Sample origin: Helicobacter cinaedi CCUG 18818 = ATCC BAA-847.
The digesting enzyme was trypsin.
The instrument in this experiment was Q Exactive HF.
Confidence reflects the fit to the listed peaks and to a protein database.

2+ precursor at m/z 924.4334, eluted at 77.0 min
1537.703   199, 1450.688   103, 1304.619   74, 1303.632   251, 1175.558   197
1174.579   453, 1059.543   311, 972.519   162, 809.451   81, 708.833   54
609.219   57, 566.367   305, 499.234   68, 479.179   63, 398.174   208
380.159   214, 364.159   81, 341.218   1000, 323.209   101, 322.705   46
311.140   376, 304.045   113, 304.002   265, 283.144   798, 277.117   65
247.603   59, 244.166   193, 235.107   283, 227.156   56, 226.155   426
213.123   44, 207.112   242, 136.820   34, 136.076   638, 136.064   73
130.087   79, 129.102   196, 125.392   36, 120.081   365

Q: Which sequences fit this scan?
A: {"YFSFEN(deam)SYNEPKPPK": "90%"}

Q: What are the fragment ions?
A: 120.081 immonium F, 129.102 y_1-18, 130.087 y_1-17, 136.076 immonium Y, 207.112 int. FS-28, 226.155 y_2-18, 235.107 int. FS, 244.166 y_2, 277.117 int. FE, 283.144 a_2, 311.140 b_2, 323.209 y_3-18, 341.218 y_3, 380.159 b_3-18, 398.174 b_3, 479.179 int. SFEN(deam), 566.367 y_5, 809.451 y_7, 972.519 y_8, 1059.543 y_9, 1174.579 y_10, 1303.632 y_11, 1450.688 y_12, 1537.703 y_13

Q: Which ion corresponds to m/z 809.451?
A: m/z 809.451 is assigned as y_7, that is, the last 7 residues (NEPKPPK), charge 1+.